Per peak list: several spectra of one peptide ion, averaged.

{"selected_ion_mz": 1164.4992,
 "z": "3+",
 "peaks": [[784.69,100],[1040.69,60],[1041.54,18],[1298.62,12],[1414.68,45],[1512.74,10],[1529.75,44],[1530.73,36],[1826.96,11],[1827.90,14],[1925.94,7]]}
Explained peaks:
784.69 → y14²⁺
1414.68 → b13
1529.75 → b14 +D
1298.62 → b12-NH3
1512.74 → b14-NH3
1826.96 → b17-H3PO4
1530.73 → b14 isotope
1827.90 → b17-H3PO4 isotope
Best match: KNSSNNNNNNTIVDIS[Phospho]DGDYTNDEEGTNKPK
ID confidence: very low, 25%
Close rivals: KNS[Phospho]SNNNNNNTIVDISDGDYTNDEEGTNKPK, very low, 5%; KNSS[Phospho]NNNNNNTIVDISDGDYTNDEEGTNKPK, very low, 5%; KNSSNNNNNNTIVDISDGDYTNDEEGT[Phospho]NKPK, very low, 5%; anything else, low, 60%
Too few site-determining ions to place the modification firmly.

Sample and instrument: The sample was taken from Plasmodium falciparum. Which fragmentation method? CID. Low-resolution MS/MS; allow 0.5 m/z on fragment masses.